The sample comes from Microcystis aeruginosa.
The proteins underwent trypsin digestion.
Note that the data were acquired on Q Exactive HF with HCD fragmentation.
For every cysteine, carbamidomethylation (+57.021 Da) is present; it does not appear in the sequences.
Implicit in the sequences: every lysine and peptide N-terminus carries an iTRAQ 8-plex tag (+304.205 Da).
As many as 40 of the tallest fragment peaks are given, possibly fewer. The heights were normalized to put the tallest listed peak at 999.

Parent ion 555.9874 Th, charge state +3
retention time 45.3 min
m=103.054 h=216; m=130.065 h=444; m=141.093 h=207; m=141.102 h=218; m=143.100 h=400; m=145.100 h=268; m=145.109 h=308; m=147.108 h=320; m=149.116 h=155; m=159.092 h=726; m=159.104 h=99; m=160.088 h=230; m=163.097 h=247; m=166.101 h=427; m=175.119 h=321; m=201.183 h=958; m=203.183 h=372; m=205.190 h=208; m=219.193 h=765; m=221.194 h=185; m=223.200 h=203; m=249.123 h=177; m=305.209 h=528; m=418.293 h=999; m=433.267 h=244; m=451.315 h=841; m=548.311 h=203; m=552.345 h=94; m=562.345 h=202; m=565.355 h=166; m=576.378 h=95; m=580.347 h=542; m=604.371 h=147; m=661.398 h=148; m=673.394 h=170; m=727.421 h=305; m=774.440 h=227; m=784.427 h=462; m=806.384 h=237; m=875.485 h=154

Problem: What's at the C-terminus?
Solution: Lysine (K).

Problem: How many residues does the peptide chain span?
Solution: 10 residues long.

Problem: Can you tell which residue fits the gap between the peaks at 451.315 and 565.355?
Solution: For a gap of 114.040, the match is asparagine (N), with residue mass 114.043.

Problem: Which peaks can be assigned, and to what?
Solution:
mz,ion
451.315,y1 +K
565.355,y2 +N
433.267,b2 +AG
580.347,b3 +F
727.421,b4 +F
784.427,b5 +G
604.371,y3-H2O
552.345,a3
305.209,whole tag

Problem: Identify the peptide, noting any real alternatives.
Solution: AGFFGLFGNK (0.98)

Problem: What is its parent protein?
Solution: Uncharacterized protein (MAE_37770, B0JPM5), residues 2 to 11.

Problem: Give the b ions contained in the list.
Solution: b2, b3, b4 and b5.

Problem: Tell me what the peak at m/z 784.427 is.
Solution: At m/z 784.427 the ion is b5, which denotes the first 5 residues (AGFFG), charge 1+.